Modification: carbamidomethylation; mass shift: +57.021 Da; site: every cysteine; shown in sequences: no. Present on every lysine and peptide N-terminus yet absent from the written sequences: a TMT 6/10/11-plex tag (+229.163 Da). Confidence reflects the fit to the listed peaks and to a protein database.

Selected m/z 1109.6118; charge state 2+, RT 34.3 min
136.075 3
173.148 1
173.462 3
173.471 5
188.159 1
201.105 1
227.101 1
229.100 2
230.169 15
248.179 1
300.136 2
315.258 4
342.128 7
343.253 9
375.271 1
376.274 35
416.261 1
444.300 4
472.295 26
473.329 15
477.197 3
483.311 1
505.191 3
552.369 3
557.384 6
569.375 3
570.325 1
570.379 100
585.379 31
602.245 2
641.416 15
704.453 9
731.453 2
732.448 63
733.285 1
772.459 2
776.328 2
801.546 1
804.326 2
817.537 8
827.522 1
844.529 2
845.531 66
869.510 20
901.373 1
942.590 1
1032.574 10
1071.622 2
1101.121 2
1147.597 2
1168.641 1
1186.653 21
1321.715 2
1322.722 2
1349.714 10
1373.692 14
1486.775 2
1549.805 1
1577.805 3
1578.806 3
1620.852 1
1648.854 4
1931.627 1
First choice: LELFLPEDYPMAPPK, probability 99%
Elemental formula: C100[13C]8H166N18[15N]2O27S | Monoisotopic mass: 2217.2161 Da | Precursor mass error: -3.2 ppm | Explained intensity: 94% | Bonds covered: 14 of 14 | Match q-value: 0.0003 | From protein: E2 ubiquitin-conjugating enzyme (CTHT_0013270, G0S1E1) | Protein positions: 55-69 | Measured neutral mass: 2217.209 Da | Order taken from the database: none
Fragment assignments:
Y immonium: 136.075
int(PM-CO): 201.105
int(PE): 227.101
int(PM): 229.100
whole tag: 230.169
int(PMA): 300.136
a1: 315.258
int(PED): 342.128
b1: 343.253
y1: 376.274
a2: 444.300
b2: 472.295
y2: 473.329
int(PEDY): 505.191
y3-H2O: 552.369
a3: 557.384
y3: 570.379
b3: 585.379
int(PEDYP): 602.245
y4: 641.416
a4: 704.453
b4: 732.448
int(PEDYPM): 733.285
y5: 772.459
a5: 817.537
b5-H2O: 827.522
b5: 845.531
y6: 869.510
b6: 942.590
y7: 1032.574
b7: 1071.622
y8: 1147.597
b8-H2O: 1168.641
b8: 1186.653
a9: 1321.715
a9 M+1: 1322.722
b9: 1349.714
y10: 1373.692
y11: 1486.775
a11: 1549.805
b11: 1577.805
b11 M+1: 1578.806
a12: 1620.852
b12: 1648.854

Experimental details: The sample was sourced from Thermochaetoides thermophila. Conditions of this sample: strain: CGMCC 3.17990; material: mycelium; medium: CCM medium; time: 3 days growth; temperature: 30, 50 and 55 °C mixed in one TMT set; fraction: 7. The digest was prepared with trypsin. Instrument and fragmentation method: Q Exactive Plus, HCD.